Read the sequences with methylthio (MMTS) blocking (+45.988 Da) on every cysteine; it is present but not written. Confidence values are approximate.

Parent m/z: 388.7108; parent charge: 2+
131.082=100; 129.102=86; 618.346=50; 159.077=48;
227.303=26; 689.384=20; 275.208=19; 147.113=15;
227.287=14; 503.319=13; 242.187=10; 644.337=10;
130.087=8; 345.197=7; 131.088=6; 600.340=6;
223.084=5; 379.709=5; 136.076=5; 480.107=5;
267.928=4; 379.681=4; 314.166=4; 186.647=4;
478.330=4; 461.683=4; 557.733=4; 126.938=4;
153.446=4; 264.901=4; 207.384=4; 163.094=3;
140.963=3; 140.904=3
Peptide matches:
#1 SADDIKK: near certain
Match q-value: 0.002 | Observed mass: 775.407 Da | Order not fixed by the main ion series: D4-I5
Fragment ions: y1 = 147.113, y2 = 275.208, y4 = 503.319, y5 = 618.346, y6 = 689.384, y6++ = 345.197, b2 = 159.077, y1-H2O = 129.102, y1-NH3 = 130.087, y5-H2O = 600.340, a2 = 131.082, precursor-H2O++ = 379.709, internal IK = 242.187

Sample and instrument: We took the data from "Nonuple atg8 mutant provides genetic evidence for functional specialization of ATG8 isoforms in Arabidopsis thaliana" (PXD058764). The material is from Arabidopsis thaliana. Conditions of this sample: strain: Col-0; material: seedlings, 7-day-old; extract: streptavidin pull-down of biotinylated proteins, on-bead trypsin digest. Cleaved with trypsin. Instrument: Orbitrap Exploris 480; fragmentation: HCD.